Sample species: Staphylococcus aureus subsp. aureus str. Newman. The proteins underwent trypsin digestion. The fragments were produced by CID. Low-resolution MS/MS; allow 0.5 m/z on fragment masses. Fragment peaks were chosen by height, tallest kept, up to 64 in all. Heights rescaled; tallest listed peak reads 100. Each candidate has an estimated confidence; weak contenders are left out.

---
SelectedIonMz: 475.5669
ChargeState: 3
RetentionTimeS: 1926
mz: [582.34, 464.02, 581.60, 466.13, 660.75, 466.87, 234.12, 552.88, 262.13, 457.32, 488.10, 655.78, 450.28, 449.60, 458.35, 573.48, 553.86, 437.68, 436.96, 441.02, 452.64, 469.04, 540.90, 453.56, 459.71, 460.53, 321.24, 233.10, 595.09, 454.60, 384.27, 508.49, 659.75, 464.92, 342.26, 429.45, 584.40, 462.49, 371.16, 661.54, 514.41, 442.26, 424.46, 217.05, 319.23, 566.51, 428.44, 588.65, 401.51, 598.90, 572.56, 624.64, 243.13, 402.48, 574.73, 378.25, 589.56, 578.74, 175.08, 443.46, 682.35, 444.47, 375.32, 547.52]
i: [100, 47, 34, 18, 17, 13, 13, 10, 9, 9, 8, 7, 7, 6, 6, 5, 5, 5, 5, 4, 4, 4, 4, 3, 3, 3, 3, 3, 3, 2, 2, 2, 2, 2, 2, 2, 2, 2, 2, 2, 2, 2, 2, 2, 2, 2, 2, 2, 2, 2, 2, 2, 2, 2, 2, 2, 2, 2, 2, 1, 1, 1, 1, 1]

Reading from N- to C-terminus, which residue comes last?
K, that is, lysine.

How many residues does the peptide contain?
12 amino acid residues.

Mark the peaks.
321.24	y2
384.27	y6^2
582.34	y10^2
262.13	b2
450.28	b4
552.88	b10^2
234.12	a2

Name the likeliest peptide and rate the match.
NFGMAHPEGYR(+10)K(+8)
Match confidence: 99%

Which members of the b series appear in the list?
b2, b4 and b10.

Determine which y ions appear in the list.
y2, y6 and y10.

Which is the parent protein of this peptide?
Acetyl-coenzyme A carboxylase carboxyl transferase subunit alpha (accA, A6QHN4), residues 124 to 135.